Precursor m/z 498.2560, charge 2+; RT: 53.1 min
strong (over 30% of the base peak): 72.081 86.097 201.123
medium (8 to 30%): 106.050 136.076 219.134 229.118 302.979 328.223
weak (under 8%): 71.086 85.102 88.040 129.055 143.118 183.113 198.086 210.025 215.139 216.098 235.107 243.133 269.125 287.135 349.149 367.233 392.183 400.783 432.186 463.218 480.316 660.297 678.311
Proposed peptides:
1. DLYANTVLS (99%)
Modified residues: none; Elemental formula: C44H70N10O16; Bonds covered: 6 of 8; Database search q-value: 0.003; Termini: one end was not made by the enzyme; Order not shown by the fragments: D1-L2, N5-T6
Explained peaks: 86.097 imm. L/I, 72.081 imm. V, 201.123 a2, 106.050 y1, 219.134 y2, 136.076 imm. Y, 229.118 b2, 392.183 b3, 660.297 b6-18, 269.125 int(ANT-18), 678.311 b6, 463.218 b4, 198.086 int(NT-18), 216.098 int(NT), 287.135 int(ANT), 88.040 a1, 349.149 int(YAN), 235.107 int(YA)

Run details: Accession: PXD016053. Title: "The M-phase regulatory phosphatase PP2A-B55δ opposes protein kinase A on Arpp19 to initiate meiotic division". This one is from Xenopus laevis. The protease here was trypsin. Acquisition was done on Q Exactive Plus.